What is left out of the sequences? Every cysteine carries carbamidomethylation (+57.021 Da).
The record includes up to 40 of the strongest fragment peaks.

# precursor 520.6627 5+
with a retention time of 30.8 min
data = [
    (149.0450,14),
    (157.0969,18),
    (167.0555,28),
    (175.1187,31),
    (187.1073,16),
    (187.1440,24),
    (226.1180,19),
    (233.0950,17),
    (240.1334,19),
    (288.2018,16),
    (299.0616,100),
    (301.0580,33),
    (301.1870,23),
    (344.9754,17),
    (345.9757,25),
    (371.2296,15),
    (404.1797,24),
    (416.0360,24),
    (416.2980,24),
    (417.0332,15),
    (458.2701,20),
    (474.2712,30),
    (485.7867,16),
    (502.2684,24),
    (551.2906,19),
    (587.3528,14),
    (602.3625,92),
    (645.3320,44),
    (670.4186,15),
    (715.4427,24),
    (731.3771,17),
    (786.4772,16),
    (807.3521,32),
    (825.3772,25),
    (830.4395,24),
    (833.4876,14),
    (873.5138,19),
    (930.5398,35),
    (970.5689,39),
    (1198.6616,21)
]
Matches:
- MEKLPSADGDDNKPMPSAIGELRK [90%]
Mods: none
Monoisotopic mass: 2598.2782 Da
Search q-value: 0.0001
Fragment matches: 416.2980 (y3 +LRK); 602.3625 (y5 +GE); 715.4427 (y6 +I); 786.4772 (y7 +A); 873.5138 (y8 +S); 970.5689 (y9 +P); 485.7867 (y9^2+); 1198.6616 (y11 +PM); 502.2684 (b4); 233.0950 (a2); 474.2712 (a4); 371.2296 (int(EKL))

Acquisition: The sample was sourced from Madurella mycetomatis. Sample conditions: strain: MM55; material: mycelia; treatment: iron limitation; time: 7 days; medium: iron-deplete yeast nitrogen base with glucose and glutamine, pH 6.5; extract: SDS lysate, FASP tryptic digest. The peptides result from digestion with trypsin. MS/MS on Q Exactive, fragmentation by HCD.